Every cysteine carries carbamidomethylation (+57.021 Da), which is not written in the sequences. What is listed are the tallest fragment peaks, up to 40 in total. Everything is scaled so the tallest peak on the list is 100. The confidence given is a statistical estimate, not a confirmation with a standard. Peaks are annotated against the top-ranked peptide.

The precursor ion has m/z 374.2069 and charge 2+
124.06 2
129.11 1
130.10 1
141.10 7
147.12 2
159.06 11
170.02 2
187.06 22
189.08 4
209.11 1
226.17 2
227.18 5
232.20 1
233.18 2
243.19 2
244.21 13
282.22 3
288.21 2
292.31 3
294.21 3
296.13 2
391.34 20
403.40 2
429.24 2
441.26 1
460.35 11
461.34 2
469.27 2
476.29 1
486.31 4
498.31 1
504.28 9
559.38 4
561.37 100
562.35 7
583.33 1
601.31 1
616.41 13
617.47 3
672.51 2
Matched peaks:
147.12: y1
391.34: y3
561.37: y5
187.06: b2
227.18: y2-NH3
672.51: y6-H2O
159.06: a2
244.21: y2 or b3
504.28: b5 or y4
562.35: y5 isotope
Top candidate: GEGLFPK (very high, 99%)
Calculated mass: 746.3963 Da | Backbone bonds with an ion: 3 of 6 | Residues the ladder does not order: G1-E2, G3-L4, F5-P6

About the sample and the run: Conditions of this sample: organism: Bdellovibrio bacteriovorus; material: cells; extract: sucrose gradient top fraction (soluble cytosolic proteins); method: LTQ Orbitrap Velos, CID, 120 min stepped gradient. Digested with trypsin. Frag. method: CID. Low-resolution MS/MS; allow 0.5 m/z on fragment masses.